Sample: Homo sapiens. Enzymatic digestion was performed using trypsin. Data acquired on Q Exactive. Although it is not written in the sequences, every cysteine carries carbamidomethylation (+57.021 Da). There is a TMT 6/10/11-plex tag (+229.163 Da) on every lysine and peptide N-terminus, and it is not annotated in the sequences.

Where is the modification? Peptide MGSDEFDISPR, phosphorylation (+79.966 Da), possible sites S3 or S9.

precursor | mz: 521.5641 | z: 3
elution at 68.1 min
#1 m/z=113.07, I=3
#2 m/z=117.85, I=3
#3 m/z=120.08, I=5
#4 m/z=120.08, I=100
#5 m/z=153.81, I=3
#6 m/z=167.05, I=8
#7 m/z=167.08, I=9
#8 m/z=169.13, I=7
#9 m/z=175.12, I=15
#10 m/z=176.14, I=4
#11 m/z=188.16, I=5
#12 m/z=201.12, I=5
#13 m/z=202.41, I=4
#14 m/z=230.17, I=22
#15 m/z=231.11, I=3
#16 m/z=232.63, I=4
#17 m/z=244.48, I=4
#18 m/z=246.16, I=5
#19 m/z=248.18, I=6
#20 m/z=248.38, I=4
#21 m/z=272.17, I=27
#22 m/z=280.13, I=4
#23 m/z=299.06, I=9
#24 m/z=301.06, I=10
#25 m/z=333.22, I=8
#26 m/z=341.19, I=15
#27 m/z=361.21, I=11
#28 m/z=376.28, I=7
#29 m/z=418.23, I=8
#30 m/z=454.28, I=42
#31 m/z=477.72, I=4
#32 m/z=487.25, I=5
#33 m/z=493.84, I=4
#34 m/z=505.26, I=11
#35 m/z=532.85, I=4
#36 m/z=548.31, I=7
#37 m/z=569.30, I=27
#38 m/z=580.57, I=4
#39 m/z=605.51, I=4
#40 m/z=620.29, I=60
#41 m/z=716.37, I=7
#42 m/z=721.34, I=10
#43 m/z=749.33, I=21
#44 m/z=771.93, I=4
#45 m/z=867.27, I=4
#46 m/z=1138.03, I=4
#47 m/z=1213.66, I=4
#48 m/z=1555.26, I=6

When tested against b3 at 505.26, b4 at 620.29 and b5 at 749.33, the placement at S9 holds and the placement at S3 does not. So it is S9: MGSDEFDIS[+79.9663]PR.

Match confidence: almost certain
Peaks accounted for:
120.08  imm F
620.29  b4
454.28  y4-H3PO4
272.17  y2
569.30  y5-H3PO4
230.17  cleaved tag
749.33  b5
341.19  y3-H3PO4
175.12  y1
361.21  b1
505.26  b3
721.34  a5
418.23  b2
333.22  a1
716.37  y6-H3PO4
487.25  b3-H2O